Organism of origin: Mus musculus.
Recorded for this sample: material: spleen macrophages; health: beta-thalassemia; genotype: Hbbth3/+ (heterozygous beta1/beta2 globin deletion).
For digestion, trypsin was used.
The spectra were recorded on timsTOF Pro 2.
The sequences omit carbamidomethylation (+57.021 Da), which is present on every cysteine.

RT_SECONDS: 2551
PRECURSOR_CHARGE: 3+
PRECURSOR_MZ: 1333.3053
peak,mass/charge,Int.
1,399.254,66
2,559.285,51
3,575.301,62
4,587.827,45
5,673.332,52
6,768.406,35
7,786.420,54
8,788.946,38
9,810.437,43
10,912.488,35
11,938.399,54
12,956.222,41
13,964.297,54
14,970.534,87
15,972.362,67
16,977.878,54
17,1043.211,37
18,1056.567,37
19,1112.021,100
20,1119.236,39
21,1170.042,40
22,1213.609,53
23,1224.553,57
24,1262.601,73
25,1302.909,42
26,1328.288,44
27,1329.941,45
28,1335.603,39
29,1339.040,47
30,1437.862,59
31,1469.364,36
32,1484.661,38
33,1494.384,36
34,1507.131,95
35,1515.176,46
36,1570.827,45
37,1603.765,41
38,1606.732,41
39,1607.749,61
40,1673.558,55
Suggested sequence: LTLACGGIALNSFDDLNPDCLGHAELVYEYTLGEEK
Est. probability: 0.60
Not ruled out: none found
Observed mass: 3996.894 Da
Fragment ions: y5 = 575.301, y19(2+) = 1112.021, y28(2+) = 1606.732, b4 = 399.254, b5 = 559.285, b7 = 673.332, b8 = 786.420, b10 = 970.534, b8-H2O = 768.406